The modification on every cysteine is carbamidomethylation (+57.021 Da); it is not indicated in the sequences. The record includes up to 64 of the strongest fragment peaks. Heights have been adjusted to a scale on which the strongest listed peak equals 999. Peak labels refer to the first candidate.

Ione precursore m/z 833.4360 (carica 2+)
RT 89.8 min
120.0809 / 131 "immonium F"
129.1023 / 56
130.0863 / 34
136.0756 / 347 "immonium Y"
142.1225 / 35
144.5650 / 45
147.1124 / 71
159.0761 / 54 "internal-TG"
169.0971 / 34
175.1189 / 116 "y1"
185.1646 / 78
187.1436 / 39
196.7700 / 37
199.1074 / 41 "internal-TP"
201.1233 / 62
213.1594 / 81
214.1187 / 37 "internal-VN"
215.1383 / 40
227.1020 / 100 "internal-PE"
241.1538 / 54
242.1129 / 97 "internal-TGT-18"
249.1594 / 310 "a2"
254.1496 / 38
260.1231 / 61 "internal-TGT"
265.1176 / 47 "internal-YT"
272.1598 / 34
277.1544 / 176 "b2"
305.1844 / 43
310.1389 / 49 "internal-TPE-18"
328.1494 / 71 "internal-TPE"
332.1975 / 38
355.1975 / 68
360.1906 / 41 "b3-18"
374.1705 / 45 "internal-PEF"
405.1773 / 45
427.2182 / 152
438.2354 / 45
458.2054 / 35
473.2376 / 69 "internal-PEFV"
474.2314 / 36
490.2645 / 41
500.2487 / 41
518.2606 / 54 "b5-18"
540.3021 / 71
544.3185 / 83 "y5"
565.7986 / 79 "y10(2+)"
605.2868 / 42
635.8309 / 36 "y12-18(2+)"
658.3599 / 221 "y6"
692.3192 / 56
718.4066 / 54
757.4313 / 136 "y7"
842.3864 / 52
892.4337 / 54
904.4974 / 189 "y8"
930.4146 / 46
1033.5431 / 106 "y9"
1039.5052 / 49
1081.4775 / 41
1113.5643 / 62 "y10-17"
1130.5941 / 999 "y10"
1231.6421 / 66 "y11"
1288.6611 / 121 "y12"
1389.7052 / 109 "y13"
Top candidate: LYTGTPEFVNGLQAR
Conf.: near certain
Alternative assignments: none in contention
PTMs: none | Molecular formula: C75H116N20O23 | Precursor mass error: +3.1 ppm | Bond coverage: 10 of 14 | Protein's organism: Dicentrarchus labrax | Precursor neutral mass: 1664.857 Da | Order not fixed by the main ion series: L1-Y2, G11-A14

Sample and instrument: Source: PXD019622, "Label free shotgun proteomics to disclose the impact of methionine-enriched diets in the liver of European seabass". This sample is of Dicentrarchus labrax origin. Sample conditions: material: liver; time: 85 days of feeding. Protease used: trypsin. The mass spectrometer used for acquisition was Q Exactive.